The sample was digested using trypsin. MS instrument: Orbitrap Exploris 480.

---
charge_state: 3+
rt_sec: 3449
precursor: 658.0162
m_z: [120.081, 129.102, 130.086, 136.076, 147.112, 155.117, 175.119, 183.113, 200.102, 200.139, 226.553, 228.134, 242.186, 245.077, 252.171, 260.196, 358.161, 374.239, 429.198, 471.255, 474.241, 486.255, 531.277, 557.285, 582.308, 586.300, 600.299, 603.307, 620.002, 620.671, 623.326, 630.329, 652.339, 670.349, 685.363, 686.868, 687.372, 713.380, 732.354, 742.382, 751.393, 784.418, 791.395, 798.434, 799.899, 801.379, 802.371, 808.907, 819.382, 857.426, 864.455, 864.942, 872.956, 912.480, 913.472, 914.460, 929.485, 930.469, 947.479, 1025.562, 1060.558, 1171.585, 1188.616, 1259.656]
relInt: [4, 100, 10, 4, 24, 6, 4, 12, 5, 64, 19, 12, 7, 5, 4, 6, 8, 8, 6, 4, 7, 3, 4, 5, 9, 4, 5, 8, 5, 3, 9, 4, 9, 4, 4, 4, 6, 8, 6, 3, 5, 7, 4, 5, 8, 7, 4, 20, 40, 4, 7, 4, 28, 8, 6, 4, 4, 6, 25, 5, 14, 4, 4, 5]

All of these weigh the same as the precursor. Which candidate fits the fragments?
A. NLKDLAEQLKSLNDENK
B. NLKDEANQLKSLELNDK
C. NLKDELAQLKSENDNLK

Candidate C, NLKDELAQLKSENDNLK.

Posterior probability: 0.99
Fragment annotation: y1-18 129.10; y1-17 130.09; y1 147.11; internal AQ 200.10; a2 200.14; b2 228.13; y2-18 242.19; internal DE 245.08; y2 260.20; y6-17^2+ 358.16; y3 374.24; internal DELA 429.20; b4 471.26; y8^2+ 474.24; internal LKDE 486.26; y15^3+ 582.31; y10-17^2+ 586.30; b5 600.30; y5 603.31; y16^3+ 620.00; y11^2+ 630.33; p-17^3+ 652.34; b12^2+ 685.36; y12^2+ 686.87; y12^2+ isotope 687.37; b6 713.38; y6 732.35; b13^2+ 742.38; y13^2+ 751.39; b7 784.42; b14-17^2+ 791.40; b14^2+ 799.90; y7-18 801.38; y14^2+ 808.91; y7 819.38; y15^2+ 872.96; b8 912.48; b16^2+ 913.47; y16^2+ 929.49; y8 947.48; b9 1025.56; y9 1060.56; y10-17 1171.59; y10 1188.62; y11 1259.66